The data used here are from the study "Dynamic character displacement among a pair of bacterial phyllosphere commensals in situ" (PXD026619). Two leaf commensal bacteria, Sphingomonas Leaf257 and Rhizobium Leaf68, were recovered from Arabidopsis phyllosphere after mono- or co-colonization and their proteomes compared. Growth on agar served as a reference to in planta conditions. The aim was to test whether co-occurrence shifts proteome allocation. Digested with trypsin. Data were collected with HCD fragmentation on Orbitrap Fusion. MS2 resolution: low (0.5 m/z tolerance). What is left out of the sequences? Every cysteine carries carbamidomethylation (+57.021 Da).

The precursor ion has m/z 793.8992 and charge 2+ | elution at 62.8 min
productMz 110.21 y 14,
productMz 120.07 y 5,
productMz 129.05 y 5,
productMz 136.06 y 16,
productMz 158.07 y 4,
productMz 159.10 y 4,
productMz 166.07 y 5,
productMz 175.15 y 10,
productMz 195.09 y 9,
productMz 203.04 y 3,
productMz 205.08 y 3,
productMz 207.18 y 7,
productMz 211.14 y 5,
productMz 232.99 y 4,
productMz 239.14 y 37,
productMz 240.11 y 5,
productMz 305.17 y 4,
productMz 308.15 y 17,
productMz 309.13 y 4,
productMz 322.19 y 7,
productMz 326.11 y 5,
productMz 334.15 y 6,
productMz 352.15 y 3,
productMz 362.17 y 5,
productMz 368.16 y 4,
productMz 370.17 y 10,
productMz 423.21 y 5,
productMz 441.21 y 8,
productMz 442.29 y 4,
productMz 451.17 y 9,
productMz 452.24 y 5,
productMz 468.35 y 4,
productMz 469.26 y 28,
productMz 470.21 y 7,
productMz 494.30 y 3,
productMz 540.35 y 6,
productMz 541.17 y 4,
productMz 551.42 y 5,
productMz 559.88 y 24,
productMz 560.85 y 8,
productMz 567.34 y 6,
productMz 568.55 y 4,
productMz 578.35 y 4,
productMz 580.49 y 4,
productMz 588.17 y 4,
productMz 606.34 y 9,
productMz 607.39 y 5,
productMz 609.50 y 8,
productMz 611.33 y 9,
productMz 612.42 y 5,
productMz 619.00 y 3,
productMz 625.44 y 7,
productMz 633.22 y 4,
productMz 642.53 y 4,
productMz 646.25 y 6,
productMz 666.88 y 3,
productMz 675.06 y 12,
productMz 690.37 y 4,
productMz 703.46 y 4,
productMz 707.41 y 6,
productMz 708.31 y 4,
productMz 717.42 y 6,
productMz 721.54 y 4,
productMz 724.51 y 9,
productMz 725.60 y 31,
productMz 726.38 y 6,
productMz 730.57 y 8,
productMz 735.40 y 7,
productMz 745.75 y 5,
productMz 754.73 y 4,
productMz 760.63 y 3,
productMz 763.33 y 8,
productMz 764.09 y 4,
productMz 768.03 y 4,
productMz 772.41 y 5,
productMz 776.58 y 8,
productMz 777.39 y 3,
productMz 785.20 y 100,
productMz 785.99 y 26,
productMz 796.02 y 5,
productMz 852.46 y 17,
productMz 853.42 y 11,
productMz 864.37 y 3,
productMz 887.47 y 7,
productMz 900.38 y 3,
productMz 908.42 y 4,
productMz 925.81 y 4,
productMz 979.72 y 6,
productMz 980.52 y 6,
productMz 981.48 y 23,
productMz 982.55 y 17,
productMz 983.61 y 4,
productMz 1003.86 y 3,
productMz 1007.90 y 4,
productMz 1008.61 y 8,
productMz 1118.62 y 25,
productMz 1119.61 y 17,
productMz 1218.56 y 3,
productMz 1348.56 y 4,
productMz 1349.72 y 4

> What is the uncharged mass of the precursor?
First m/z − 1.00728, then × 2: 1585.784 Da.

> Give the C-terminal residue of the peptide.
R, that is, arginine.

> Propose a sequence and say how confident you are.
HTMVHEQLAAFFR - 99%

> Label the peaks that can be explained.
785.20 = parent-18^2; 239.14 = b2; 725.60 = y12^2; 469.26 = b4 or y3; 1118.62 = y9; 559.88 = y9^2 or b10^2; 981.48 = y8; 852.46 = y7; 1119.61 = y9 iso1; 982.55 = y8 iso1; 675.06 = y11^2; 853.42 = y7 iso1; 175.15 = y1; 370.17 = b3; 451.17 = b4-18 or y3-18; 611.33 = y5; 606.34 = b5; 724.51 = y6; 609.50 = y10^2; 441.21 = a4; 735.40 = b6; 322.19 = y2; 540.35 = y4; 717.42 = b6-18; 211.14 = a2; 120.07 = F immonium; 305.17 = y2-17; 578.35 = a5; 352.15 = b3-18

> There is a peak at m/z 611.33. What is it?
That's y5 at m/z 611.33, in other words the last 5 residues (AAFFR), charge 1+.

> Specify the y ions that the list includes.
y1, y2, y4, y5, y6, y7, y8, y9, y10, y11 and y12.

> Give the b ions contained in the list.
b2, b3, b5 and b6.